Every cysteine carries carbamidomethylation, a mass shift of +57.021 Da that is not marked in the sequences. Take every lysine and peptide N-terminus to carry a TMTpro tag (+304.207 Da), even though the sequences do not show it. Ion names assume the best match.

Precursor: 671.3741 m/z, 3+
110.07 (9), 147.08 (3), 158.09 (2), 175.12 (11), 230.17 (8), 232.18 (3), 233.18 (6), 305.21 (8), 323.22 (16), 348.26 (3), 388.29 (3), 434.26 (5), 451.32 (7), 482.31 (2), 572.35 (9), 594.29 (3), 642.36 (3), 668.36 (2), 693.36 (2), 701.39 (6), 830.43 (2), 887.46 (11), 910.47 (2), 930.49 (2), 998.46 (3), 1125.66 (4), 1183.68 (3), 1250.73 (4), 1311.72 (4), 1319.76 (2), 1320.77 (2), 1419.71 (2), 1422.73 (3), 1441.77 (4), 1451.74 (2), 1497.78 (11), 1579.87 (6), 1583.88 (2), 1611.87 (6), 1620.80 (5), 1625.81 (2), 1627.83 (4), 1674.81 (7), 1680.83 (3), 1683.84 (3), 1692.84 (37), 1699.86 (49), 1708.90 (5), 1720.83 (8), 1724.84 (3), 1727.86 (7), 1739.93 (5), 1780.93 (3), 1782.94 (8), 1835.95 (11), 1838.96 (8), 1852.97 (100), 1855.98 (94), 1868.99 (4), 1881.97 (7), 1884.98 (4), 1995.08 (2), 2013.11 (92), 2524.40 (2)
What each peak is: {"158.09": "y1-NH3", "175.12": "y1", "305.21": "whole tag", "434.26": "b1", "572.35": "y5", "594.29": "b2", "693.36": "b3", "701.39": "y6", "830.43": "y7", "887.46": "y8", "1125.66": "b4", "1311.72": "b6", "1319.76": "y9", "1320.77": "y9 isotope", "1497.78": "b8"}
Sequences that fit:
  ECVKGEEGIQVR - 90%
Modified residues: only the fixed ones
Monoisotopic mass: 2011.1018 Da
Precursor mass error: -0.6 ppm
Bond coverage: 9 of 11
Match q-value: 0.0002
Source protein: Thrombospondin type-1 domain-containing protein 7A (Thsd7a, F1MA97)
Organism: Rattus norvegicus
Observed mass: 2011.100 Da
Order taken from the database: I9-V11

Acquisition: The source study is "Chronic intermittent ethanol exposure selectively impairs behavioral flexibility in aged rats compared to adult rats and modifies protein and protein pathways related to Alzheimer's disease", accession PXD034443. The biological source of the sample is Rattus norvegicus. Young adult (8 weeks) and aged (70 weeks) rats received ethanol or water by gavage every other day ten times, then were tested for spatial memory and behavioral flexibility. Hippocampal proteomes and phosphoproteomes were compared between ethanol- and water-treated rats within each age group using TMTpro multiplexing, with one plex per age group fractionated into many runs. Conditions of this sample: material: hippocampus; time: aged (70 weeks old at start); tmt mix: ethanol gavage and water gavage rats; fraction: 20. The digesting enzyme was trypsin. Which instrument? Q Exactive HF.